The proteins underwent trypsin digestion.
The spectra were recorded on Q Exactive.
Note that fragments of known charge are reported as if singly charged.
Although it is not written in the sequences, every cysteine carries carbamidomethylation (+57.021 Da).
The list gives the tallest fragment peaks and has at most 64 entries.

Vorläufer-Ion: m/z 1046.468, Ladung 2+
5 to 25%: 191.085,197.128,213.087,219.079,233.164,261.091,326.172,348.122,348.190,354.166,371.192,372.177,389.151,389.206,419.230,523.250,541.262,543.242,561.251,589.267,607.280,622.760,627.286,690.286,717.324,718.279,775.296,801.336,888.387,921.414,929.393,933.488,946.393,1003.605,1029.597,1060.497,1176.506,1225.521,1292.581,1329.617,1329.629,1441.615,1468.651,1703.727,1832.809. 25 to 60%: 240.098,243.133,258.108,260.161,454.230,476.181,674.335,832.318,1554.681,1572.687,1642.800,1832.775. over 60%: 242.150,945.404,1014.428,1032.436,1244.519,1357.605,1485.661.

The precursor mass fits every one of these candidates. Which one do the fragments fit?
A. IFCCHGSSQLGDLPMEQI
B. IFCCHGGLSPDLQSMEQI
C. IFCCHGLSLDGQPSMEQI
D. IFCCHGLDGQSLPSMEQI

IFCCHGGLSPDLQSMEQI, listed as B.

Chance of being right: 0.99
Fragment matches:
y2+: 260.161
y3+: 389.206
y5+: 607.280
y9+: 1060.497
b5+: 718.279
b6+: 775.296
b7+: 832.318
b8+: 945.404
b9+: 1032.436
b11+: 1244.519
b11++: 622.760
b12+: 1357.605
b13+: 1485.661
b14+: 1572.687
b15+: 1703.727
b16+: 1832.775
y2-H2O+: 242.150
y2-NH3+: 243.133
y3-H2O+: 371.192
y3-NH3+: 372.177
y5-H2O+: 589.267
y6-H2O+: 717.324
b9-H2O+: 1014.428
b13-NH3+: 1468.651
b14-H2O+: 1554.681
a2+: 233.164
a5+: 690.286
int. SM-CO: 191.085
int. PD: 213.087
int. SM: 219.079
int. EQ-H2O: 240.098
int. EQ: 258.108
int. ME: 261.091
int. PDL: 326.172
int. SME: 348.122
int. MEQ: 389.151
int. PDLQ: 454.230
int. QSME: 476.181
int. PDLQS: 541.262